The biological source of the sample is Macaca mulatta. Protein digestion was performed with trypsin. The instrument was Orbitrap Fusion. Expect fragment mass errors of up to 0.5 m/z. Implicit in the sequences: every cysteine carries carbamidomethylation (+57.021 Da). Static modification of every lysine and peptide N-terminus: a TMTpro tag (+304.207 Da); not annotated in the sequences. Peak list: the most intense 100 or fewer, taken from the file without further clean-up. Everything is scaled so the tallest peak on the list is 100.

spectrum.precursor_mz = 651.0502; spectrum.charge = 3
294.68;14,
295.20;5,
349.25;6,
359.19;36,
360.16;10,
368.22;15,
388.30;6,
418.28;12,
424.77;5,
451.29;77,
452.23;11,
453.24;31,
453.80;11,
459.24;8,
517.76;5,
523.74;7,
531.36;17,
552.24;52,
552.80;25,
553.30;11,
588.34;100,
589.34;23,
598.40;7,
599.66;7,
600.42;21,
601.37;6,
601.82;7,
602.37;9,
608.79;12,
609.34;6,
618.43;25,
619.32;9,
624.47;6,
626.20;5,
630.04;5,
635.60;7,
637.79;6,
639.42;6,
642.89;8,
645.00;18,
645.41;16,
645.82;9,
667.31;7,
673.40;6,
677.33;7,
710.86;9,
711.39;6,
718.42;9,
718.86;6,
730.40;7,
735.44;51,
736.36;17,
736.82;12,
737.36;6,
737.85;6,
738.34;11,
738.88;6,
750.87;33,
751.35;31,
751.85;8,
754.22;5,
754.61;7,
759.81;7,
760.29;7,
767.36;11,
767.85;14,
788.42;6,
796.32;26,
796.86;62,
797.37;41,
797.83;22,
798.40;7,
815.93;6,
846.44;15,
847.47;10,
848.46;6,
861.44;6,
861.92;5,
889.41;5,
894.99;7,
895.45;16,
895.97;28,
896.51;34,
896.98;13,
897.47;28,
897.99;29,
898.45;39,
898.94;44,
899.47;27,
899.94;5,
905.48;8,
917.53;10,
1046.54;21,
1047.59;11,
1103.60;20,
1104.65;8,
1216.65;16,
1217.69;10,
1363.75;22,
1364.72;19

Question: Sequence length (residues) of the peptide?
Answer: Residue count: 12.

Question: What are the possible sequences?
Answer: ILSPMAEGLFHK
Assignment confidence: 0.99

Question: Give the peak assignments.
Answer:
- 294.68: y2^2
- 368.22: y3^2
- 418.28: b1
- 424.77: y4^2
- 451.29: y1
- 452.23: y1 M+1
- 453.24: y5^2
- 459.24: b6^2
- 517.76: y6^2
- 523.74: b7^2
- 531.36: b2
- 552.24: b8^2
- 588.34: y2
- 589.34: y2 M+1
- 600.42: b3-H2O
- 601.37: b3-H2O M+1
- 608.79: b9^2
- 618.43: b3
- 619.32: b3 M+1
- 645.00: prec-H2O^3
- 667.31: y9^2
- 673.40: b10-H2O^2
- 710.86: y10^2
- 718.42: y3-NH3
- 735.44: y3
- 736.36: y3 M+1
- 750.87: b11^2
- 767.85: y11^2
- 846.44: b5
- 847.47: b5 M+1
- 905.48: y5
- 917.53: b6
- 1046.54: b7
- 1047.59: b7 M+1
- 1103.60: b8
- 1104.65: b8 M+1
- 1216.65: b9
- 1217.69: b9 M+1
- 1363.75: b10
- 1364.72: b10 M+1

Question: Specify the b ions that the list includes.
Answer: b1, b2, b3, b5, b6, b7, b8, b9, b10 and b11.

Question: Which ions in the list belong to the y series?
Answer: y1, y2, y3, y4, y5, y6, y9, y10 and y11.